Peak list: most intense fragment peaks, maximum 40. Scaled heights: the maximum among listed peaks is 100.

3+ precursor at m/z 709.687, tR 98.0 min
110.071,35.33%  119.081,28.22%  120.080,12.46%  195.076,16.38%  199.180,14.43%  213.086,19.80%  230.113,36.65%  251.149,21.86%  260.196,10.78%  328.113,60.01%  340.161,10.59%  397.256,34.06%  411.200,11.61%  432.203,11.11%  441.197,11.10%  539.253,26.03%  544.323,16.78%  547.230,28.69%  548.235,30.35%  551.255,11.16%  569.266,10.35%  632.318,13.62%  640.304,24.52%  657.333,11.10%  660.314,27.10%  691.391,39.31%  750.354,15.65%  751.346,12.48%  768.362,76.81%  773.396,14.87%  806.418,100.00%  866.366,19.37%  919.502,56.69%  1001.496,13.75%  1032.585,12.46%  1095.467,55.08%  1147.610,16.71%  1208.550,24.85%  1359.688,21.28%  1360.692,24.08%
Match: TQTTHAQPDDLIDFFHLK
Chance of being right: 0.99
Mods: none
Theoretical neutral mass: 2126.0433 Da
Bonds covered: 12 of 17
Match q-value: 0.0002
Order not shown by the fragments: T1-Q2, T3-H5, P8-D9, L17-K18
Assignments: y6 at 806.418, b7 at 768.362, internal-PDD at 328.113, y7 at 919.502, b10 at 1095.467, y5 at 691.391, b2 at 230.113, Imm-H at 110.071, y3 at 397.256, b10 2+ at 548.235, internal-DFFH at 547.230, b11 at 1208.550, b6 at 640.304, y11 13C at 1360.692, internal-HL at 251.149, y11 at 1359.688, b2-NH3 at 213.086, y4 at 544.323, y9 at 1147.610, b7-H2O at 750.354, y8 at 1032.585, Imm-F at 120.080, internal-TTHA at 411.200, b5-H2O at 551.255, internal-FFH at 432.203, internal-PDDL at 441.197, y2 at 260.196, internal-TTH at 340.161, b5 at 569.266

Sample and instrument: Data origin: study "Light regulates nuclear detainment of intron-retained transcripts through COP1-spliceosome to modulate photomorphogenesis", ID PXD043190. The sample was obtained from Arabidopsis thaliana. The protease used was trypsin. Instrument and fragmentation method: Orbitrap Fusion, HCD.